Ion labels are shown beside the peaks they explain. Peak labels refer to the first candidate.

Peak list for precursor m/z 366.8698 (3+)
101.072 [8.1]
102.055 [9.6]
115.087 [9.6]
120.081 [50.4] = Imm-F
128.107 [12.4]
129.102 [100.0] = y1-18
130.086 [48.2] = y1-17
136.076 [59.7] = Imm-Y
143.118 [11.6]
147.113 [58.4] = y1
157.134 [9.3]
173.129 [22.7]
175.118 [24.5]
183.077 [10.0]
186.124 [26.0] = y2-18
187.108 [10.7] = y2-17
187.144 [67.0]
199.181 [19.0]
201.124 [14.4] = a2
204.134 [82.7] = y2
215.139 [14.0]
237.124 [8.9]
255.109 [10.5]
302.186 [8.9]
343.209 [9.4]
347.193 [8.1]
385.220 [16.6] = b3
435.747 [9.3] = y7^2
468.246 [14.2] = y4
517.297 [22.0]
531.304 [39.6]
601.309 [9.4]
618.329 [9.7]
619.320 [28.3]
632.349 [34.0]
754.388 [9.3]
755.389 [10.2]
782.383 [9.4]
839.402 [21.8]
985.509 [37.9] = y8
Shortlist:
- IDRVFTYGK [0.99]
Formula: C51H79N13O14; Theoretical neutral mass: 1097.5869 Da; Cleavages seen: 6 of 8; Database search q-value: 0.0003; Organism: Bacillus subtilis; Neutral mass: 1097.588 Da

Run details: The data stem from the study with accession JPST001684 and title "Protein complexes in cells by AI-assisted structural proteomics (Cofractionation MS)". Origin (species): Bacillus subtilis subsp. subtilis str. 168. Sample details: strain: 168. Enzyme used for proteolysis: trypsin. The peptides were measured on Q Exactive.